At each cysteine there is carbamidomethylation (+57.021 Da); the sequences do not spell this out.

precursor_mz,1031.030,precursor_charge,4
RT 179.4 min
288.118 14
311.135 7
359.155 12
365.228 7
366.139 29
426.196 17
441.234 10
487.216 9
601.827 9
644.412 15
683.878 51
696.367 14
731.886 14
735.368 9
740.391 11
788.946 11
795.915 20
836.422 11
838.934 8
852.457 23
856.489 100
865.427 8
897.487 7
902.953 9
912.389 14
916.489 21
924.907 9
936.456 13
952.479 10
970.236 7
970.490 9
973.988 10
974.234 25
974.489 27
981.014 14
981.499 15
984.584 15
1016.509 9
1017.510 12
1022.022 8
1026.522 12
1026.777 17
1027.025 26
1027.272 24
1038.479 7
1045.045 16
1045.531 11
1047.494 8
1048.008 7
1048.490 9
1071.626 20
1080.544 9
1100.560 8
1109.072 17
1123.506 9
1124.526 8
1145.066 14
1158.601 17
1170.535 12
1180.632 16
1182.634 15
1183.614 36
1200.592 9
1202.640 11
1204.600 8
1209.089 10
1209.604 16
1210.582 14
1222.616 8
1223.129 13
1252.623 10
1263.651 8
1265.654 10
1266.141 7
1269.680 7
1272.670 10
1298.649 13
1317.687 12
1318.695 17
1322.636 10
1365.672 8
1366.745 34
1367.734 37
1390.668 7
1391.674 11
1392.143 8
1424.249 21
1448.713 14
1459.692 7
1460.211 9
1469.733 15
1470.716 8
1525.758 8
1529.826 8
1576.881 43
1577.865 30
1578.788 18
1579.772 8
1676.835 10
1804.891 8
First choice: KVHEEEIRELQAQLQEQQVQVEMDMSKPDLTAALR with an M+1 precursor - 0.90
Modifications: none
Calculated mass: 4119.0729 Da
Share of listed intensity explained: 47%
Protein's organism: Homo sapiens
Observed mass: 4120.091 Da (M+1 peak)
Residues the ladder does not order: K1-V2, E5-I7, R8-L10, V21-E22, P28-D29, L30-R35
Annotated peaks:
  644.412 y_6
  856.489 y_8 +PD
  984.584 y_9 +K
  1071.626 y_10 +S
  1202.640 y_11 +M
  601.827 y_11^2
  1317.687 y_12 +D
  1448.713 y_13 +M
  1676.835 y_15 +VE
  838.934 y_15^2
  1804.891 y_16 +Q
  902.953 y_16^2
  952.479 y_17^2 +V
  1016.509 y_18^2 +Q
  1080.544 y_19^2 +Q
  1145.066 y_20^2 +E
  1209.089 y_21^2 +Q
  1265.654 y_22^2 +L
  1209.604 y_31^3
  1252.623 y_32^3 +E
  973.988 y_33^4 +H
  365.228 b_3 +KVH
  865.427 b_7
  1263.651 b_10 +REL
  696.367 b_11^2 +Q
  731.886 b_12^2 +A
  795.915 b_13^2 +Q
  852.457 b_14^2 +L
  916.489 b_15^2 +Q
  981.014 b_16^2 +E
  1045.045 b_17^2 +Q
  1109.072 b_18^2 +Q
  1158.601 b_19^2 +V
  1222.616 b_20^2 +Q
  1459.692 b_24^2
  1200.592 y_21-17^2
  1100.560 b_18-17^2
  1026.522 prec-17^4
  974.234 y_33^4 M+1
  974.489 y_33^4 M+2
  1026.777 prec-17^4 M+1
  1027.025 prec-17^4 M+2
  1027.272 prec-17^4 M+3
  1318.695 y_12 M+1

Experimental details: In terms of species, the sample is from Homo sapiens. The sample: material: saphenous vein tissue; clinical group: varicose vein; extract: 4 M guanidine hydrochloride extract. For digestion, trypsin was used. Ions fragmented via HCD.